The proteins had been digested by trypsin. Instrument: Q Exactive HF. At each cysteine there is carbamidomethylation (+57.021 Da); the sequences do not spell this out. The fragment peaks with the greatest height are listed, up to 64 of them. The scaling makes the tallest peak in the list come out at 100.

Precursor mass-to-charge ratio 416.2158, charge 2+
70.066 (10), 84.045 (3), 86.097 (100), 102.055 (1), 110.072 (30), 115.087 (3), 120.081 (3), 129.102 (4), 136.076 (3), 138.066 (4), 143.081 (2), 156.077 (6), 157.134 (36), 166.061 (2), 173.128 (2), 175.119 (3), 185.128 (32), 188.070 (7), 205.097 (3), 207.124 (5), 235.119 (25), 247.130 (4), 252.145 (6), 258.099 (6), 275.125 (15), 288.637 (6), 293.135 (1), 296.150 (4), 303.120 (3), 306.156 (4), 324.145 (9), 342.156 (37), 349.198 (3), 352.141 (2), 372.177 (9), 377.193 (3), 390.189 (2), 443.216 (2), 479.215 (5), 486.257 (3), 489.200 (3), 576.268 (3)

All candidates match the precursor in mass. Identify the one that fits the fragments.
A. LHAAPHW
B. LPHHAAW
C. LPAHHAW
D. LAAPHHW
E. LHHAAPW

Answer: D
Ion matches (b and y): 2 for A, 1 for B, 1 for C, 6 for D and 1 for E.

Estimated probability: 98%
Peak assignments: y1 (205.097), y2 (342.156), y3 (479.215), y4 (576.268), y4 2+ (288.637), b2 (185.128), y2-H2O (324.145), a2 (157.134), internal AA-CO (115.087), internal AA (143.081), internal PH-CO (207.124), internal PH (235.119), internal HH-CO (247.130), internal HH (275.125), internal APH (306.156), internal PHH (372.177), internal AAPH (377.193), internal APHH (443.216), immonium P (70.066), immonium L/I (86.097), immonium H (110.072)